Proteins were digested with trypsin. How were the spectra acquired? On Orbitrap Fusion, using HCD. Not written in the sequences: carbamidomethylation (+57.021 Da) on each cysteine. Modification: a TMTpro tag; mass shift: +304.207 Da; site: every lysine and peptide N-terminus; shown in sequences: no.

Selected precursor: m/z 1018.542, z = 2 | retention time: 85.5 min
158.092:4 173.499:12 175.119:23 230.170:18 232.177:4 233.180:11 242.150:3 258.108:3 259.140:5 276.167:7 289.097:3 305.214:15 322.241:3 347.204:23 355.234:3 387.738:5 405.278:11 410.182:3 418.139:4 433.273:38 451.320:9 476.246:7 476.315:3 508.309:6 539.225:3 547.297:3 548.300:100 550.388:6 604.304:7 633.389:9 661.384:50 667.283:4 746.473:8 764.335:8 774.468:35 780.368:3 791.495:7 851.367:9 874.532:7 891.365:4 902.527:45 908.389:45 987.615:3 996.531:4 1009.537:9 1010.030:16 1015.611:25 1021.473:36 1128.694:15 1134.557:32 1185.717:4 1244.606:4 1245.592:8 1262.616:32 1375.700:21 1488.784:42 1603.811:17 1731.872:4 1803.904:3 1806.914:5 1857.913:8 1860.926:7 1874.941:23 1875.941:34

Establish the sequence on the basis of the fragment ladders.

Charge 2+ and m/z 1018.542 put the neutral mass of the precursor at 2035.069 Da.

With water plus a proton (19.018) as the starting point, the y ladder from the C-terminus reads:
y1 175.119: +156.101 = R
y2 276.167: +101.048 = T
y3 347.204: +71.037 = A
y4 476.246: +129.042 = E
y5 604.304: +128.058 = Q
y6 764.335: +160.031 = C(+57.02)
y7 851.367: +87.032 = S
y8 908.389: +57.022 = G
y9 1021.473: +113.084 = L/I
y10 1134.557: +113.084 = L/I
y11 1262.616: +128.059 = Q
y12 1375.700: +113.084 = L/I
y13 1488.784: +113.084 = L/I
y14 1603.811: +115.027 = D
Intact peptide (MH+) less the final y ion: 432.27 = Q with the terminal +304.21

b-ion series, N-terminus onward, starting at 1.007 (a proton):
b1 433.273: +432.266 = Q with the terminal +304.21
b2 548.300: +115.027 = D
b3 661.384: +113.084 = L/I
b4 774.468: +113.084 = L/I
b5 902.527: +128.059 = Q
b6 1015.611: +113.084 = L/I
b7 1128.694: +113.083 = L/I
b8 1185.717: +57.023 = G

The peptide matched here is QDLLQLLGSCQEATR; its mass is calculated as 2035.069 Da. The mass differences alone cannot distinguish L from I.

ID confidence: 99%
Explained peaks: b(2) at 548.300, b(3) at 661.384, b(5) at 902.527, y(8) at 908.389, y(13) at 1488.784, b(1) at 433.273, y(9) at 1021.473, b(4) at 774.468, y(10) at 1134.557, y(11) at 1262.616, b(6) at 1015.611, y(3) at 347.204, y(1) at 175.119, y(12) at 1375.700, y(14) at 1603.811, precursor-NH3^2+ at 1010.030, b(7) at 1128.694, cleaved tag at 305.214, a(1) at 405.278, a(3) at 633.389, y(7) at 851.367, precursor-H2O^2+ at 1009.537, a(4) at 746.473, y(6) at 764.335, y(11)-NH3 at 1245.592, y(4) at 476.246, a(5) at 874.532, y(2) at 276.167, y(5) at 604.304, y(2)-NH3 at 259.140, y(1)-NH3 at 158.092, b(8) at 1185.717, y(11)-H2O at 1244.606, internal CQE at 418.139, y(8)-NH3 at 891.365, internal CQ at 289.097, a(6) at 987.615, internal LQ at 242.150, internal QE at 258.108, internal LLQ at 355.234